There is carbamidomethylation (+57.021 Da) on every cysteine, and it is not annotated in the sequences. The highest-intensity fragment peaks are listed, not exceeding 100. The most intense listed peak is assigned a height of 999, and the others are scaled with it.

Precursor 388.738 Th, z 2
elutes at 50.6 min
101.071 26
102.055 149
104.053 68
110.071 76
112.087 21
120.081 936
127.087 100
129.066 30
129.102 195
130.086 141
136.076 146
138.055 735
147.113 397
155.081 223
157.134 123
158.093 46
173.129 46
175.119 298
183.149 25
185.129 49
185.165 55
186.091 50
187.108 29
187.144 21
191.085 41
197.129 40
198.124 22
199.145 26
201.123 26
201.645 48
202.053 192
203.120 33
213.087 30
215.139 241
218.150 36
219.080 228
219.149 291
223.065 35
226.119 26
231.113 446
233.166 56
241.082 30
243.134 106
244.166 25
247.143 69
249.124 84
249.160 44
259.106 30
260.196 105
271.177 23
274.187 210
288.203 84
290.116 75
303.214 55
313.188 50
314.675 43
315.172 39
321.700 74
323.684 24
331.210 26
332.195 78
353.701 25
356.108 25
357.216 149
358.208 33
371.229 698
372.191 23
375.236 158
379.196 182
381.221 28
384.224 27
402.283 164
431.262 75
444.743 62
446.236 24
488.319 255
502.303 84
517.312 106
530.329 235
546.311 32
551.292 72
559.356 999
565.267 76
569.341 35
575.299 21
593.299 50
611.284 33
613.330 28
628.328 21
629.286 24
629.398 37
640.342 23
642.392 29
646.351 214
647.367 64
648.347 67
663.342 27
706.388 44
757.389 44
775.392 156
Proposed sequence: FVVVNAK
Conf.: 0.99
Lower-ranked matches: none found
Theoretical neutral mass: 775.4592 Da; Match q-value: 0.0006; Measured neutral mass: 775.461 Da
Marked peaks:
120.081  imm(F)
147.113  y1
219.149  a2
530.329  y5
129.102  y1-18
130.086  y1-17
332.195  y3
431.262  y4
247.143  b2
313.188  int. VVN
315.172  y3-17
629.398  y6
218.150  y2
613.330  b6-17
384.224  int. VVNA
201.123  y2-17

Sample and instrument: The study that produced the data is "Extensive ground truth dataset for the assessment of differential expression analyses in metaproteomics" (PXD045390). Proteolysis was carried out with trypsin. Spectra from Orbitrap Exploris 480, fragmentation method HCD.